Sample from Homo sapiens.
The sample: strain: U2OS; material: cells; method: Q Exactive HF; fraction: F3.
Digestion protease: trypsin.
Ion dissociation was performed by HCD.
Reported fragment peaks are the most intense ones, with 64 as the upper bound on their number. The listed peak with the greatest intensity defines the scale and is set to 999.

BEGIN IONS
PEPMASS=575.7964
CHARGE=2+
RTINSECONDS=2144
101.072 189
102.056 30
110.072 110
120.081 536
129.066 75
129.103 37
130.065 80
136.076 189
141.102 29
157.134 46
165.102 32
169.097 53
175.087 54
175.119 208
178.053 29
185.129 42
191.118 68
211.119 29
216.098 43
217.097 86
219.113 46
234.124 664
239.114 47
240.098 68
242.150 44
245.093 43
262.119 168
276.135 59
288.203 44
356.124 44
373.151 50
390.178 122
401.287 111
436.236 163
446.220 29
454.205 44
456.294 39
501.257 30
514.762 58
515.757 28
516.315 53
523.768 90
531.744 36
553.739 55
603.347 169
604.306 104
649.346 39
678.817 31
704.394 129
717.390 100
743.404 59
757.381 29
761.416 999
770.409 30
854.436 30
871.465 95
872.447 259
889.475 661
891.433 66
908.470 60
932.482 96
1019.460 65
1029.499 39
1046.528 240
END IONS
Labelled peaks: 761.416 = y7 | 234.124 = a2 | 889.475 = y8 | 120.081 = Imm-F | 872.447 = y8-NH3 | 175.119 = y1 | 101.072 = Imm-Q | 603.347 = y5 | 262.119 = b2 | 436.236 = y8-H2O(2+) | 704.394 = y6 | 390.178 = b3 | 401.287 = y3 | 871.465 = y8-H2O | 743.404 = y7-H2O | 276.135 = internal FQ | 516.315 = y4 | 373.151 = b3-NH3 | 288.203 = y2 | 245.093 = b2-NH3
Suggested sequence: NFQGTSDLIR
Match confidence: 0.99
Formula: C49H79N15O17
Monoisotopic mass: 1149.5778 Da
Error: +0.4 ppm
Bonds covered: 8 of 9
Protein: Zinc finger protein 594 (ZNF594, Q96JF6)
Organism: Homo sapiens
Precursor neutral mass: 1149.578 Da
Residues the ladder does not order: N1-F2